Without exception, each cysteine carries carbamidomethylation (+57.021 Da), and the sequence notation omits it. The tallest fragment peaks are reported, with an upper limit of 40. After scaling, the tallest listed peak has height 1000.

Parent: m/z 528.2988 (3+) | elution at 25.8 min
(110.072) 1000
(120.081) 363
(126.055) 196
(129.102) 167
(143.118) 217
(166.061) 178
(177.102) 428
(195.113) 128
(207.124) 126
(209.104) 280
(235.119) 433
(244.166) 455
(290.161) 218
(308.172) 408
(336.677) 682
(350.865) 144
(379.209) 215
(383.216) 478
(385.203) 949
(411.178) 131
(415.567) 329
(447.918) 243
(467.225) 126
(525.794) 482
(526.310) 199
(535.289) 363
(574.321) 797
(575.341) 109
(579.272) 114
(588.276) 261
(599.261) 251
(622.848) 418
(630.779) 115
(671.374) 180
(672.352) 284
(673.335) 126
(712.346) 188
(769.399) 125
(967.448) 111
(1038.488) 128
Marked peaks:
525.79	y11++
574.32	y12++ +P
622.85	y13++ +P
671.37	y14++ +P
447.92	y14+++
Rank 1: GALPPPPAAPAGSARPR
How sure: probable, 90%
Elemental formula: C70H115N23O19
Monoisotopic mass: 1581.8740 Da
Bonds covered: 4 of 16
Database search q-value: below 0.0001
Neutral mass: 1581.875 Da
Stretches of unproven order: G1-L3, P7-R17

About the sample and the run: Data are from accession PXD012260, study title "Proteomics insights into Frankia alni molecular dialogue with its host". Taxon: Frankia alni ACN14a. Experimental condition: strain: ACN14a. Peptides were produced with trypsin as the protease. MS used: Q Exactive.